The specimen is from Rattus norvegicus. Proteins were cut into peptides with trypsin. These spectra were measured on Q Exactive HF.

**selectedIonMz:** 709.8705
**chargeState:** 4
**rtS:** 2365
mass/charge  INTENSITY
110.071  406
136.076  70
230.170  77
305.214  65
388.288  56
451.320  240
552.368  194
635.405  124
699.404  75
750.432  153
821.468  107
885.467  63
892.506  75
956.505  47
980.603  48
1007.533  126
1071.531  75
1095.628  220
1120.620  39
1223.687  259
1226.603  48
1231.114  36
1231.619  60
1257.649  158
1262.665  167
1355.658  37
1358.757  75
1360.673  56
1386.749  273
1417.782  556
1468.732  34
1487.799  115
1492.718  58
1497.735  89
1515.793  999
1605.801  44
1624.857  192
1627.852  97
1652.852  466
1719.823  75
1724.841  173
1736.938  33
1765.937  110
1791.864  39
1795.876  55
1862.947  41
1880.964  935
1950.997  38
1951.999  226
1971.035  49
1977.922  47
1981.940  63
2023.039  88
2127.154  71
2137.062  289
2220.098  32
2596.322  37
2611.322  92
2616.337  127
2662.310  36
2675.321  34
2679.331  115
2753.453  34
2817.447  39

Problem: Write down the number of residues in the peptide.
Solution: 16 residues in total.

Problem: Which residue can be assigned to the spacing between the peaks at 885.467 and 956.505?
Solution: The difference is 71.038, which corresponds to alanine (A), residue mass 71.037.

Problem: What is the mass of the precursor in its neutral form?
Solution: Taking the proton mass 1.00728 off the m/z and then multiplying by 4 gives 2835.453 Da.

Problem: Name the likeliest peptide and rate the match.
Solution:
#1 [+304.2071]-NK[+304.2071]EDQYEHLDAADM[+15.9949]TK[+304.2071] (99%)

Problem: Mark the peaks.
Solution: 451.320 y1; 552.368 y2; 699.404 y3; 885.467 y5; 956.505 y6; 1071.531 y7; 980.603 b3; 1095.628 b4; 1223.687 b5; 1386.749 b6; 1515.793 b7; 1652.852 b8; 1765.937 b9; 1880.964 b10; 1951.999 b11; 2023.039 b12; 635.405 y3-CH4SO; 750.432 y4-CH4SO; 821.468 y5-CH4SO; 892.506 y6-CH4SO; 1007.533 y7-CH4SO; 1120.620 y8-CH4SO; 1862.947 b10-H2O; 1358.757 a6; 1487.799 a7; 1624.857 a8; 110.071 H immonium; 136.076 Y immonium; 305.214 tag ion

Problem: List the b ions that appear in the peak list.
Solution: b3, b4, b5, b6, b7, b8, b9, b10, b11 and b12.

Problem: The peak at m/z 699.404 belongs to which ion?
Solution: At m/z 699.404 the ion is y3, which denotes the last 3 residues (MTK), charge 1+.

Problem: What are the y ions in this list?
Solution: y1, y2, y3, y5, y6 and y7.